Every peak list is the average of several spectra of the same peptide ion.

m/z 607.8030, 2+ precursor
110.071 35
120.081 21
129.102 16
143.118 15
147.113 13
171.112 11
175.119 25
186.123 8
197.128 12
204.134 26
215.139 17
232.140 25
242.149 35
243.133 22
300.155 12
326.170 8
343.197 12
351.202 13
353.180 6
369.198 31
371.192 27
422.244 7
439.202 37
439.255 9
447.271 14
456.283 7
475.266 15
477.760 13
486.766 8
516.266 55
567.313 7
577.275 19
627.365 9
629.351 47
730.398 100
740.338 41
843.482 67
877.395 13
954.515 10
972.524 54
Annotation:
175.119,y1 +R
577.275,y4 +C(cam)LE
740.338,y5 +Y
877.395,y6 +H
439.202,y6 2+
475.266,b4
197.128,a2
447.271,a4
110.071,imm(H)
Putative IDs:
1. E(pyro)LLHYC(cam)LER [almost certain]
Intensity explained: 23%; Organism: Escherichia coli; Order taken from the database: E1-L3, C6-E8

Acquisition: Material from Escherichia coli was analysed. How were the ions fragmented? By HCD.